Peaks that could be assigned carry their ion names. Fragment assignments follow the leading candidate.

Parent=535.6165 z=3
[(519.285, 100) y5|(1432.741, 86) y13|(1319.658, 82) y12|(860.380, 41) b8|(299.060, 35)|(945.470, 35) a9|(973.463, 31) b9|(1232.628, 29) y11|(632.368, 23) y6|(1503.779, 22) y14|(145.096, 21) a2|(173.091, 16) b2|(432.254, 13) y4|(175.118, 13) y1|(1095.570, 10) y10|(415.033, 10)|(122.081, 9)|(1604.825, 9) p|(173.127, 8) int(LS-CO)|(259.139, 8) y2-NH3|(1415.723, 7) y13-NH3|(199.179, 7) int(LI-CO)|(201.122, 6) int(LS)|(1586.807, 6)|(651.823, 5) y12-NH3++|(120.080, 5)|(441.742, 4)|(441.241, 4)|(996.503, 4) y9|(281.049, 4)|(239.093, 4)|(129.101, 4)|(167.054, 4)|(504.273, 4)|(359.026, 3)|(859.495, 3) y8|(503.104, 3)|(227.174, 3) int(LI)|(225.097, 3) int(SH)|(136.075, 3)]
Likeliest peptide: TALSHVDNLISGVTR with a sodium ion in place of a proton (+21.982 Da) (unlocalised) (prob. 0.90)
Measured neutral mass: 1603.828 Da

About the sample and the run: Sample source (organism): Arabidopsis thaliana. Experimental condition: strain: Col-0; extract: anti-YFP co-immunoprecipitate. Digestion was done with trypsin. What were the spectra measured on? Q Exactive. Where isotope peaks gave a fragment's charge, it was converted to its singly charged m/z.